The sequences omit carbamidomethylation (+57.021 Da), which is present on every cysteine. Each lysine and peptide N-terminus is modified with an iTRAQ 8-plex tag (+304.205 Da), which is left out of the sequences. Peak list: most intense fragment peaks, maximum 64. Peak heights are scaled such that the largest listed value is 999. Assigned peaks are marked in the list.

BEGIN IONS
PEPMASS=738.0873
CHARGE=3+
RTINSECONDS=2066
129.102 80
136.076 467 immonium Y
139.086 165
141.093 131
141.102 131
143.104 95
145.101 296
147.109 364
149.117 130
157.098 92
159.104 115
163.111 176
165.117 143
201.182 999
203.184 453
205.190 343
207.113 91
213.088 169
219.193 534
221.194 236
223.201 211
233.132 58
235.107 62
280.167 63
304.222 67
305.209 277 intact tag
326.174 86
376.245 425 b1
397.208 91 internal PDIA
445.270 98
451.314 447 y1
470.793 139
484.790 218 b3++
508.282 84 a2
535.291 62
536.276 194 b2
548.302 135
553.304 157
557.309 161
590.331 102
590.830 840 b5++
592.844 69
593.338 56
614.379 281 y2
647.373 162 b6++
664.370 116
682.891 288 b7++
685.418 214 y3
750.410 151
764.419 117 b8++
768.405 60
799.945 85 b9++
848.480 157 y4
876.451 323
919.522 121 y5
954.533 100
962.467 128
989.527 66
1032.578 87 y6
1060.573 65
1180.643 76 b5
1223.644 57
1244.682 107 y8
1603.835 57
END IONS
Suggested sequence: ACKPDIAYAYK - 0.99
Theoretical neutral mass: 2211.2490 Da | Precursor mass error: -4.0 ppm | Neutral mass: 2211.240 Da

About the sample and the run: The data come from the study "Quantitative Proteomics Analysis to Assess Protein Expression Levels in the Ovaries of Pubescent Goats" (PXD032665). This sample is of Capra hircus origin. Sample conditions: strain: Anhui white goat; material: ovary; itraq mix: prepubertal and pubertal ovaries. Proteolysis: trypsin. Instrument used: Q Exactive HF.